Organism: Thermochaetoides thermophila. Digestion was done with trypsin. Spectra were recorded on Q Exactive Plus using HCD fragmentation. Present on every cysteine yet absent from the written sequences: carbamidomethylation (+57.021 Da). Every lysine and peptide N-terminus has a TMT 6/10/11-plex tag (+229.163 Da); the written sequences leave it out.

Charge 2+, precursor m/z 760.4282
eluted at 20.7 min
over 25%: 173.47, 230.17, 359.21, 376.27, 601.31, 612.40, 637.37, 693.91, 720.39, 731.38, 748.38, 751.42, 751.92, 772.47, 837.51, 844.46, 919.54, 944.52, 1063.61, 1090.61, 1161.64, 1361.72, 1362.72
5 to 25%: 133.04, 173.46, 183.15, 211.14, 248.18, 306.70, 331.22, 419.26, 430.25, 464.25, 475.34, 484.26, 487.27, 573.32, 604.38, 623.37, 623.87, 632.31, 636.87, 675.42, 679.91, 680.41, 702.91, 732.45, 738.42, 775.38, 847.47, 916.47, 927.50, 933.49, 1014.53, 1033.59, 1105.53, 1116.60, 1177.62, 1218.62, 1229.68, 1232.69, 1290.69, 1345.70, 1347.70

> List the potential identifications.
EAGNFPAKLD (very strong, 99%)

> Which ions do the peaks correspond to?
230.17,intact tag
331.22,a1
359.21,b1
430.25,b2
487.27,b3
573.32,a4
601.31,b4
604.38,y3
637.37,b8²⁺
675.42,y4
693.91,b9²⁺
720.39,a5
748.38,b5
751.42,precursor-H2O²⁺
751.92,precursor-NH3²⁺
772.47,y5
916.47,b7
919.54,y6
1033.59,y7
1090.61,y8
1161.64,y9
Further peaks fit a co-eluting peptide: DADTVITCLPEPQHVK/3 at m/z 761.08, with y1 376.27, y2 475.34, y3 612.40, b4 632.31, b5 731.38, y5 837.51, b6 844.46, y7 1063.61, b8 1105.53, b9 1218.62